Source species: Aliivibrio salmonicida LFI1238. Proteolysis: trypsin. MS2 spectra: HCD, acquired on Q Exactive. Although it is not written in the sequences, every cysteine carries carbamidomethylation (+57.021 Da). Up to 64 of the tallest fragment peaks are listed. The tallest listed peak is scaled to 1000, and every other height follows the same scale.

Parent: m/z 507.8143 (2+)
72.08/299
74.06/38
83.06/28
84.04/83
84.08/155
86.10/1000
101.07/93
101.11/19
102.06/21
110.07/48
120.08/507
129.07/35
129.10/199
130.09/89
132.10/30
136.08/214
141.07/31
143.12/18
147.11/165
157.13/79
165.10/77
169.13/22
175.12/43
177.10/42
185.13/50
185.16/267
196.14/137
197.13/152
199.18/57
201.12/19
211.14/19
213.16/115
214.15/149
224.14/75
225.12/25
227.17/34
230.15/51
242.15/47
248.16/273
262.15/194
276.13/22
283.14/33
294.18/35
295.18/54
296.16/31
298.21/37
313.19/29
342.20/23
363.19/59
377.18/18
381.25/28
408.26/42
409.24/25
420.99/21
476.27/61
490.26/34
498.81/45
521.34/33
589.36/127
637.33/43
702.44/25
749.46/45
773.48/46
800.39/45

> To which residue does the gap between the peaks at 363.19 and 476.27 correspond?
It works out to 113.08, which fits leucine or isoleucine (L/I) (residue mass 113.08).

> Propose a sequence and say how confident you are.
QLAILLDTK, very strong, 99%

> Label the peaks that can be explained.
74.06 -> T immonium, 84.04 -> Q-NH3 immonium, 84.08 -> K-NH3 immonium, 86.10 -> L/I immonium, 101.07 -> a_1, 101.11 -> K immonium, 129.10 -> y_1-H2O, 130.09 -> y_1-NH3, 147.11 -> y_1, 157.13 -> LA-CO internal, 185.13 -> LA internal, 199.18 -> IL-CO internal, 214.15 -> a_2, 224.14 -> b_2-H2O, 225.12 -> b_2-NH3, 227.17 -> IL internal, 230.15 -> y_2-H2O, 242.15 -> b_2, 248.16 -> y_2, 296.16 -> b_3-NH3, 298.21 -> LAI internal, 313.19 -> b_3, 342.20 -> LLD internal, 363.19 -> y_3, 408.26 -> b_4-H2O, 409.24 -> b_4-NH3, 476.27 -> y_4, 498.81 -> p-H2O++, 521.34 -> b_5-H2O, 589.36 -> y_5, 702.44 -> y_6, 749.46 -> b_7-H2O, 773.48 -> y_7
Probably mixed in: VLYFIDSR [z=2] - 175.12 -> y_1, 213.16 -> b_2, 262.15 -> y_2, 377.18 -> y_3, 490.26 -> y_4, 637.33 -> y_5, 800.39 -> y_6